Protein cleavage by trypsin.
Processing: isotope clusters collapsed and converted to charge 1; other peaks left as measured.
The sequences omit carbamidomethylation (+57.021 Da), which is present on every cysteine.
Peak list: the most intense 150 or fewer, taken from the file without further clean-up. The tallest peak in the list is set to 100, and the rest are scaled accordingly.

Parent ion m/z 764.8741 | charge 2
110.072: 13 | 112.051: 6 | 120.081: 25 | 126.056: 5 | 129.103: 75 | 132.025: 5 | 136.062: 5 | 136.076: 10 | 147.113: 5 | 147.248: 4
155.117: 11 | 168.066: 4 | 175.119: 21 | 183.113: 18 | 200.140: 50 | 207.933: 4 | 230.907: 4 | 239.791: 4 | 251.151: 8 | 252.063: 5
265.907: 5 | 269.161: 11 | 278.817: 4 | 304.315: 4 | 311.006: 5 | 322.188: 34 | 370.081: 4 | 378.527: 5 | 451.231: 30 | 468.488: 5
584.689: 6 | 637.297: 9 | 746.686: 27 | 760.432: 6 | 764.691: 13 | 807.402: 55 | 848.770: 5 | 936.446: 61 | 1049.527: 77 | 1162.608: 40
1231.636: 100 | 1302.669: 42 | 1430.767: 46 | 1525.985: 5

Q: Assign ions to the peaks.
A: imm. F (120.081), y(1) (175.119), b(2)-NH3 (183.113), b(2) (200.140), b(3)-H3PO4 (269.161), y(2) (322.188), y(3) (451.231), y(5) (637.297), y(7) (807.402), y(8) (936.446), y(9) (1049.527), y(10) (1162.608), y(11)-H3PO4 (1231.636), y(12)-H3PO4 (1302.669)

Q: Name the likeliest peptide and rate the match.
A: KAS(ph)ILEGLADEFR
Confidence in the match: 0.99
Other candidates: none found

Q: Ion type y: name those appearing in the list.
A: y1, y2, y3, y5, y7, y8, y9 and y10.